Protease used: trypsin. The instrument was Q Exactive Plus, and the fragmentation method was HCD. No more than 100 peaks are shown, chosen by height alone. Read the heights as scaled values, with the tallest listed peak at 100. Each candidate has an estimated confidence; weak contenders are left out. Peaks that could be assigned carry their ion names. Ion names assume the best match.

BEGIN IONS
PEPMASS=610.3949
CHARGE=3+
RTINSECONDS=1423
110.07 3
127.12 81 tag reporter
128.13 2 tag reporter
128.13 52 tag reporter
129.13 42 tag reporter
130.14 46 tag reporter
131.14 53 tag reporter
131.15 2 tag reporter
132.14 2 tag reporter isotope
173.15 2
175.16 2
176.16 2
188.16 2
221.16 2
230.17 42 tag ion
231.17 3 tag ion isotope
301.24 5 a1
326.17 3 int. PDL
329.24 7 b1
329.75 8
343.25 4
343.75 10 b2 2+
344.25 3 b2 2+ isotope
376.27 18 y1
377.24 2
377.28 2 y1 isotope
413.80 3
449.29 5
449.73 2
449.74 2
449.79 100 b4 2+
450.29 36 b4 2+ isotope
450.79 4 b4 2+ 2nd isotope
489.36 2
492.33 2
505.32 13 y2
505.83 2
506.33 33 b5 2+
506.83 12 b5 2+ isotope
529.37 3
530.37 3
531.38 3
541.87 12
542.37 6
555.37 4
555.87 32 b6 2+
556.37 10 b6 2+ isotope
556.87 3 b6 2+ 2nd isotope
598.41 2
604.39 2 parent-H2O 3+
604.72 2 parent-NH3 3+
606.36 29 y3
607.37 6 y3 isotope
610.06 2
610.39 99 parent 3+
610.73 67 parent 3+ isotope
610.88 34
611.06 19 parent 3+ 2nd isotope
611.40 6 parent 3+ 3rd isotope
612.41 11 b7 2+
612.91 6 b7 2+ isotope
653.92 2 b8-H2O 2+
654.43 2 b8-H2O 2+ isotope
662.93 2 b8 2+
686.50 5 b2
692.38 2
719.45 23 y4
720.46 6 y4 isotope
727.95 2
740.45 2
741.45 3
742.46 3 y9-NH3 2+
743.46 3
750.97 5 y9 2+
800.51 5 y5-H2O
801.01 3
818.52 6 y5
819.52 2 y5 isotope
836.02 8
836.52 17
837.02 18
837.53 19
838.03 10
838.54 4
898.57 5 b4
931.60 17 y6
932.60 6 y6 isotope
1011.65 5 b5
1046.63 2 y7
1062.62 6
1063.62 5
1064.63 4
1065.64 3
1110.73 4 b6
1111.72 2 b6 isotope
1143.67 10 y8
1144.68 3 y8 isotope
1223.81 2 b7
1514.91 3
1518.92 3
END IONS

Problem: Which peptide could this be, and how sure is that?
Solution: [TMT6plex]-VK[TMT6plex]PDLVITEK[TMT6plex]
Match confidence: near certain, 99%